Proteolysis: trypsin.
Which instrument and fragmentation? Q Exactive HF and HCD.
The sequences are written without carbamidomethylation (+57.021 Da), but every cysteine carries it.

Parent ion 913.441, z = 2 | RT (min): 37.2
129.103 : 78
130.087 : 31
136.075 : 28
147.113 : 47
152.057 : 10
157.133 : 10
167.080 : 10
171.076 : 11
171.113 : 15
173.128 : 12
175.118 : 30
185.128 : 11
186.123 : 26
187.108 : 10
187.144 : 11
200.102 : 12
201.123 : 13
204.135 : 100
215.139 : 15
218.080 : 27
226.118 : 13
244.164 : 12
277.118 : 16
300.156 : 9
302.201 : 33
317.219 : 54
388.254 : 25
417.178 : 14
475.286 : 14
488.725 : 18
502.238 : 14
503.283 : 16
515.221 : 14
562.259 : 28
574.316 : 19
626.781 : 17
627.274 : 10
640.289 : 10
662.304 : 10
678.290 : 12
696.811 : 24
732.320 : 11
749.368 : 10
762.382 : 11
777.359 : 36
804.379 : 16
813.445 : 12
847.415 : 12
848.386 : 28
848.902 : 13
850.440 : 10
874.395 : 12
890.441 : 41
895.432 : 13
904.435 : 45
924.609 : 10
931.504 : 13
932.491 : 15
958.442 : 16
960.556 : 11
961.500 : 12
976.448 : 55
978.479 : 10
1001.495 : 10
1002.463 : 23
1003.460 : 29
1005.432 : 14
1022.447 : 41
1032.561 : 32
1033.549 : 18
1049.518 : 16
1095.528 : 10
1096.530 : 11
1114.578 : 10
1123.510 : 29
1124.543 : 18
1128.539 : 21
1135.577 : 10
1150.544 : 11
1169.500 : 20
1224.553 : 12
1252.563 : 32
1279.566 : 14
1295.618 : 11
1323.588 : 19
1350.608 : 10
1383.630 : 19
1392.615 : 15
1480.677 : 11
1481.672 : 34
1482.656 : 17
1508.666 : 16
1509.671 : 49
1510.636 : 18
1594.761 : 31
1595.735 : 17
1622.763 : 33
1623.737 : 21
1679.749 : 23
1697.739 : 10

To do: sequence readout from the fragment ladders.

At charge 2+, a precursor m/z of 913.441 gives a neutral mass of 1824.867 Da.

y ions read from the C-terminal end; the starting point is water plus a proton (19.018):
y1 147.113: +128.095 = K
y2 204.135: +57.022 = G
y3 317.219: +113.084 = L/I
y4 388.254: +71.035 = A
y5 503.283: +115.029 = a mass that would fit D
y6 574.316: +71.033 = A
y8 850.440: +276.124 = a gap that may be E + F (this step gives no order)
y9 978.479: +128.039 = Q
y10 1049.518: +71.039 = A
Delta (MH+ - last y): 776.36 = an unread stretch

Series: b; read from: N-terminus; start: a proton (1.007):
b 515.221: +514.214 = an unread stretch
b 678.290: +163.069 = Y
b 777.359: +99.069 = V
b 848.386: +71.027 = A
b 976.448: +128.062 = Q
b 1123.510: +147.062 = F
b 1252.563: +129.053 = E
b 1323.588: +71.025 = A
b 1509.671: +186.083 = a gap that may be W, or A + D, or E + G, or S + V (this step gives no order)
b 1622.763: +113.092 = L/I
Last b ion to MH+ minus water: 185.10 = a gap that may be G + K (this step gives no order)

These singly charged ions give only part of the sequence: <514.214>YVAQFEA<115.029>ALGK. Read L as L or I.

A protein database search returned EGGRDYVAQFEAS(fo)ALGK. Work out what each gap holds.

514.214 = EGGRD (calculated 514.214)
115.029 = S(fo) (calculated 115.027)
The whole peptide comes to 1824.864 Da, against 1824.867 measured.

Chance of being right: 0.90
Peak identities:
* 129.103 = y1-H2O
* 130.087 = y1-NH3
* 136.075 = immonium Y
* 147.113 = y1
* 157.133 = int. AL-CO
* 171.113 = int. VA
* 185.128 = int. AL
* 186.123 = y2-H2O
* 187.108 = y2-NH3
* 200.102 = int. AQ
* 204.135 = y2
* 277.118 = int. FE
* 300.156 = int. S(fo)AL
* 317.219 = y3
* 388.254 = y4
* 488.725 = b9 2+
* 503.283 = y5
* 515.221 = b5
* 562.259 = b10 2+
* 574.316 = y6
* 626.781 = b11 2+
* 662.304 = b12 2+
* 678.290 = b6
* 777.359 = b7
* 848.386 = b8
* 848.902 = y16 2+
* 850.440 = y8
* 904.435 = prec-H2O 2+
* 958.442 = b9-H2O
* 976.448 = b9
* 978.479 = y9
* 1049.518 = y10
* 1095.528 = a10
* 1096.530 = a10 isotope
* 1123.510 = b10
* 1252.563 = b11
* 1323.588 = b12
* 1481.672 = a14
* 1509.671 = b14
* 1622.763 = b15
* 1679.749 = b16